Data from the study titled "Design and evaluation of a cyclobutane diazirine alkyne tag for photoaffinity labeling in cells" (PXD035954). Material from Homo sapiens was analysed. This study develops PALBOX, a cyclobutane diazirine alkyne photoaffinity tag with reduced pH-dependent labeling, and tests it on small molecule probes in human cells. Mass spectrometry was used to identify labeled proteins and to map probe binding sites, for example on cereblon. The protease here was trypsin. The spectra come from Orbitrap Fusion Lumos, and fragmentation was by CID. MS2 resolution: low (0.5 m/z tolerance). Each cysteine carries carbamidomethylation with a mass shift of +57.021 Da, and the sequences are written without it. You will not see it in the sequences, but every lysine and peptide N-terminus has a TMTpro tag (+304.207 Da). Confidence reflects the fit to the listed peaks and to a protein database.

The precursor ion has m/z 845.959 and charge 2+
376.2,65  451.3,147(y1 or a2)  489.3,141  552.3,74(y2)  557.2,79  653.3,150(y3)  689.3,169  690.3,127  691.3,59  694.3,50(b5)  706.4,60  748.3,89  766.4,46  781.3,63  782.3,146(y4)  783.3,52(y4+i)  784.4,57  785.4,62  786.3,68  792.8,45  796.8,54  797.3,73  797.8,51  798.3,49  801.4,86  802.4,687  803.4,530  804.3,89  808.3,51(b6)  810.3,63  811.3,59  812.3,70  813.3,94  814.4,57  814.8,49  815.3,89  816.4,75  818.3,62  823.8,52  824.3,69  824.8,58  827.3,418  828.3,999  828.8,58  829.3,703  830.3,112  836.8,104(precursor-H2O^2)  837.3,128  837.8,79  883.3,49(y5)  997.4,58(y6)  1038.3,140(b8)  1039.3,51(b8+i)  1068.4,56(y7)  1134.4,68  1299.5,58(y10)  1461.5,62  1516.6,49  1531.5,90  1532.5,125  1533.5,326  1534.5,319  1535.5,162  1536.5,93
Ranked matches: {"SSGSANTETTK": 0.90}
PTMs: only the fixed ones; Chemical formula: C57[13C]14H121N15[15N]4O27; Explained intensity: 14%; Bonds covered: 7 of 10; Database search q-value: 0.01; Source protein: Non-selective voltage-gated ion channel VDAC1 (VDAC1, P21796); Protein positions: 43-53; Taxon: Homo sapiens; Precursor neutral mass: 1689.903 Da; Cleavage: one end was not made by the enzyme